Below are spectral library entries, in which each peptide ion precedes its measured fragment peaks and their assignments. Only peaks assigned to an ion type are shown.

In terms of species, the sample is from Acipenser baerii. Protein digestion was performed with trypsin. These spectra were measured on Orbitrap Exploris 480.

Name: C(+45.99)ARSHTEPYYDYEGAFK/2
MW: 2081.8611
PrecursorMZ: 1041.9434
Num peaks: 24
110.0712 6 H immonium
120.0803 6 F immonium
129.1016 11 y1-H2O
136.0755 5 Y immonium
147.1127 6 y1
225.0982 35 int. SH
233.1276 2 int. PY-CO
239.1147 2 int. HT
261.1253 2 int. PY
276.1679 2 y2-H2O
294.1815 4 y2
308.1349 5 int. SHT-H2O
326.1449 9 int. SHT
377.1452 100 b3
422.2386 5 y4
455.1896 11 int. SHTE
714.3434 11 y6
810.3597 4 y13++
829.3698 6 y7
1252.5515 45 y10
1381.5945 12 y11
1482.6356 17 y12
1688.7299 11 y14-H2O
1706.7301 40 y14
How sure: very strong

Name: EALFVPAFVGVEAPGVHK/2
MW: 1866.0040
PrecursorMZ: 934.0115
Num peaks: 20
110.0714 11 H immonium
120.0808 31 F immonium
147.1101 9 y1
261.1603 6 int. LF
268.1650 7 int. VPA
284.1703 5 y2
296.1556 7 b3-H2O
314.1712 27 b3
316.1656 5 int. PAF
415.2362 6 int. FVPA
461.2393 13 b4
537.3144 25 y5
608.3542 10 y6
737.3974 6 y7
836.4619 8 y8
893.4845 19 y9
992.5574 8 y10
1289.7096 7 y13-H2O
1307.7100 100 y13
1406.7891 7 y14
How sure: very strong